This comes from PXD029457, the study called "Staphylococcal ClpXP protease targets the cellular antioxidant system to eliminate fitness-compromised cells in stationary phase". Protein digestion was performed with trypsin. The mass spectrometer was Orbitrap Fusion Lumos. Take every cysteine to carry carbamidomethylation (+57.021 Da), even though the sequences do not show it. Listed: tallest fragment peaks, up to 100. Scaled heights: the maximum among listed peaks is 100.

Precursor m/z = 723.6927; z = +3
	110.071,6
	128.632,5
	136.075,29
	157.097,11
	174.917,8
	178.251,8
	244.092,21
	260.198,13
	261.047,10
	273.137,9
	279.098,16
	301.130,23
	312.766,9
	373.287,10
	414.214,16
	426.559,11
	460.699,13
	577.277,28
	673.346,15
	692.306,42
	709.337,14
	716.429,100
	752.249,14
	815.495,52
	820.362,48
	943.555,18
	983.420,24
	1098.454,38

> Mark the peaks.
{"260.198": "y2 +IK", "373.287": "y3 +I", "716.429": "y7", "815.495": "y8 +V", "943.555": "y9 +Q", "301.130": "b2 +HY", "414.214": "b3 +L", "577.277": "b4 +Y", "692.306": "b5 +D", "820.362": "b6 +Q", "983.420": "b7 +Y", "1098.454": "b8 +D", "273.137": "a2", "157.097": "int VG", "244.092": "int DQ", "279.098": "int YD", "110.071": "imm. H", "136.075": "imm. Y"}

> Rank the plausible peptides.
  HYLYDQYDQQVGANTIIK (confidence 99%)